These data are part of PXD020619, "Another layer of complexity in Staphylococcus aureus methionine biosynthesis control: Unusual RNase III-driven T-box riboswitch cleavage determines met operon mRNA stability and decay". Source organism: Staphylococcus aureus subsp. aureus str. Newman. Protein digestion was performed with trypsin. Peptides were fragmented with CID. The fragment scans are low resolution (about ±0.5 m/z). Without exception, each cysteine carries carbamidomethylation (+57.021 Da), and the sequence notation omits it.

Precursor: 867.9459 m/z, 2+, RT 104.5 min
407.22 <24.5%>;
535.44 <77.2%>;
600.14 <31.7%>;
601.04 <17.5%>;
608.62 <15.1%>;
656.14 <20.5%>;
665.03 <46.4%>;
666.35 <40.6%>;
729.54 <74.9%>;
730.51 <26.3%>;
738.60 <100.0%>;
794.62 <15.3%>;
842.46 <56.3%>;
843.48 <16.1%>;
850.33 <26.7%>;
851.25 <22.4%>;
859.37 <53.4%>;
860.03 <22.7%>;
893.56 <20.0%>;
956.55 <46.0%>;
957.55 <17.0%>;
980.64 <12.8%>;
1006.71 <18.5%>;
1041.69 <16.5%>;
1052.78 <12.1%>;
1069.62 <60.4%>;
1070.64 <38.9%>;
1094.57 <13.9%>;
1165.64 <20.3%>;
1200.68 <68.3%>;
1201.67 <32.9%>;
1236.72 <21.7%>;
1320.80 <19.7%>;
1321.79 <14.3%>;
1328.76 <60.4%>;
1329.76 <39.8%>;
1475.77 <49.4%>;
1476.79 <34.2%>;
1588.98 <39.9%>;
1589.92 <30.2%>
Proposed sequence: REEGQEINLMQFIK [0.99]
Formula: C75H123N21O24S
Theoretical neutral mass: 1733.8771 Da
Error: +0.1 ppm
Matched intensity: 82%
Bonds covered: 9 of 13
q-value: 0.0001
Source protein: FeS assembly ATPase SufC (sufC, A0A0H3K7Q2)
Residues: 110-123
Organism: Staphylococcus aureus
Order not fixed by the main ion series: R1-E3, G4-E6
Matched peaks: 738.60 [b12 2+]; 535.44 [y4]; 729.54 [b6]; 1200.68 [b10]; 1069.62 [b9]; 1328.76 [b11]; 842.46 [b7]; 859.37 [precursor-H2O 2+]; 1475.77 [b12]; 665.03 [b11 2+]; 956.55 [b8]; 666.35 [y5]; 1588.98 [b13]; 1329.76 [b11 isotope]; 1070.64 [b9 isotope]; 1476.79 [b12 isotope]; 1201.67 [b10 isotope]; 1589.92 [b13 isotope]; 730.51 [b6 isotope]; 407.22 [y3]; 893.56 [y7]; 1320.80 [y11]; 1006.71 [y8]; 957.55 [b8 isotope]; 1041.69 [a9]; 843.48 [b7 isotope]; 1321.79 [y11 isotope]